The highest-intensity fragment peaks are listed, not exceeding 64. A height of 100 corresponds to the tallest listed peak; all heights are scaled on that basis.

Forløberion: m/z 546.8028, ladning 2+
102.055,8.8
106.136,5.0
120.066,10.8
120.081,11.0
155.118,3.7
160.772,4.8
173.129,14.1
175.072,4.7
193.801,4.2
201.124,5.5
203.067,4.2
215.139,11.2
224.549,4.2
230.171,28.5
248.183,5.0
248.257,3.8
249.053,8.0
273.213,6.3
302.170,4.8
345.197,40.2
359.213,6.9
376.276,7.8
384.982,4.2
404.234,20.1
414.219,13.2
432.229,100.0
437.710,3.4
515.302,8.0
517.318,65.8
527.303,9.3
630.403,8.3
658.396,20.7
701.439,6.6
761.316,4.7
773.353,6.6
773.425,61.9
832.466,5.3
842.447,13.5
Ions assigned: 120.066 y1 +T | 345.197 b1 +[+229.1629]-D | 432.229 b2 +S | 658.396 b4 +LI | 773.425 b5 +D | 102.055 y1-H2O | 215.139 y2-H2O | 302.170 y3-H2O | 414.219 b2-H2O | 527.303 b3-H2O | 842.447 b6-H2O | 404.234 a2 | 517.318 a3 | 630.403 a4 | 173.129 int. SL-CO | 175.072 int. DS-CO | 201.124 int. SL | 203.067 int. DS | 230.171 cleaved tag
Top candidate: [+229.1629]-DSLIDSLT
Estimated confidence: high
Formula: C44[13C]4H82N9[15N]O18 | Precursor mass error: -0.2 ppm | Share of listed intensity explained: 80% | Bonds covered: 5 of 7 | Protein's organism: Homo sapiens | Observed mass: 1091.591 Da | Stretches of unproven order: S6-L7

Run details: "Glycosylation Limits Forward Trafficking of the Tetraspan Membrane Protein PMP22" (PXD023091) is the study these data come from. Taxon: Homo sapiens. Protease: trypsin. These are HCD spectra.